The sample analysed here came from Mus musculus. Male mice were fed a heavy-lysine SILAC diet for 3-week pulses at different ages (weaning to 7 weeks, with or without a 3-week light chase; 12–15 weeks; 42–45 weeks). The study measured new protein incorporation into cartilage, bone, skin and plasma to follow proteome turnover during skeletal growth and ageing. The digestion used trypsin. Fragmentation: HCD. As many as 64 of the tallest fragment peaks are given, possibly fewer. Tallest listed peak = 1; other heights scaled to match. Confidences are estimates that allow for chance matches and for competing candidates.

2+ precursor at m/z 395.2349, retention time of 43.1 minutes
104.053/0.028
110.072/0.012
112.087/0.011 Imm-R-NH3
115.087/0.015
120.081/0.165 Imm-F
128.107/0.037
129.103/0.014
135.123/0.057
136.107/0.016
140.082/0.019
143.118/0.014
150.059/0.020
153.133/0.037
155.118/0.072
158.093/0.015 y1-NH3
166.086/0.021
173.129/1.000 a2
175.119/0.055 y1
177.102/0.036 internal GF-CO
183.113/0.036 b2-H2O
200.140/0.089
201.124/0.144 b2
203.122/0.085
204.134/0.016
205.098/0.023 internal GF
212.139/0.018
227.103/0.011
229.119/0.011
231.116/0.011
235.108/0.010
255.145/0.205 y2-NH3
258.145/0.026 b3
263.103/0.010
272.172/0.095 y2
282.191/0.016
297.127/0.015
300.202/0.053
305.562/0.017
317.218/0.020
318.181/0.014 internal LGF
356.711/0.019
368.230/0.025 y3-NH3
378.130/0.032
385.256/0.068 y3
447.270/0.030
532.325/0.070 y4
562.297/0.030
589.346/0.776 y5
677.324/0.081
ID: SLGFLPR
How sure: near certain
Mods: none | Elemental formula: C37H60N10O9 | Theoretical neutral mass: 788.4545 Da | Error: +1.0 ppm | Share of listed intensity explained: 75% | Bond coverage: 5 of 6 | Protein: Large ribosomal subunit protein uL3 (Rpl3, P27659) | Species: Mus musculus | Observed mass: 788.455 Da